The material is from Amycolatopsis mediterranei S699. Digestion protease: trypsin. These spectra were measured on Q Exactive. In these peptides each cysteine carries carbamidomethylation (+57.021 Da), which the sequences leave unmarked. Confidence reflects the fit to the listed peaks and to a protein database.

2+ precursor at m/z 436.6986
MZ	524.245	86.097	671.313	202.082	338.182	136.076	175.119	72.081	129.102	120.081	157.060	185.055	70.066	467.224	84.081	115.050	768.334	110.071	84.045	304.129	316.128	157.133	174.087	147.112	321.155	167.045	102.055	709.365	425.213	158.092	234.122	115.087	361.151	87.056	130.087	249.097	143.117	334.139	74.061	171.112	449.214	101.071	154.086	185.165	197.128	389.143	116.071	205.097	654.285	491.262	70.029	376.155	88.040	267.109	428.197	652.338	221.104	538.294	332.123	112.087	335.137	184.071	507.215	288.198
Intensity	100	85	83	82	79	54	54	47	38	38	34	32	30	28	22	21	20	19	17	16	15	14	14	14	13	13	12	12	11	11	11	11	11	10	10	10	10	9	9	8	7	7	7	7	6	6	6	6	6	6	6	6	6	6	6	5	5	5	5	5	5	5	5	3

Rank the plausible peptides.
SNFGEYR
Estimated confidence: firm, 99%
Close rivals: none

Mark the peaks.
175.12 [y1 +R]; 338.18 [y2 +Y]; 467.22 [y3 +E]; 524.25 [y4 +G]; 671.31 [y5 +F]; 202.08 [b2 +SN]; 158.09 [y1-NH3]; 449.21 [y3-H2O]; 507.22 [y4-NH3]; 654.29 [y5-NH3]; 768.33 [y6-NH3]; 184.07 [b2-H2O]; 185.06 [b2-NH3]; 332.12 [b3-NH3]; 389.14 [b4-NH3]; 174.09 [a2]; 321.16 [a3]; 205.10 [int FG]; 316.13 [int FGE-H2O]; 334.14 [int FGE]; 84.05 [imm. E-H2O]; 87.06 [imm. N]; 102.06 [imm. E]; 112.09 [imm. R-NH3]; 120.08 [imm. F]; 136.08 [imm. Y]

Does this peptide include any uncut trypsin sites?
No.

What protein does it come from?
Prephenate dehydratase (RAM_00920, A0A9R0U5M2), residues 227 to 233.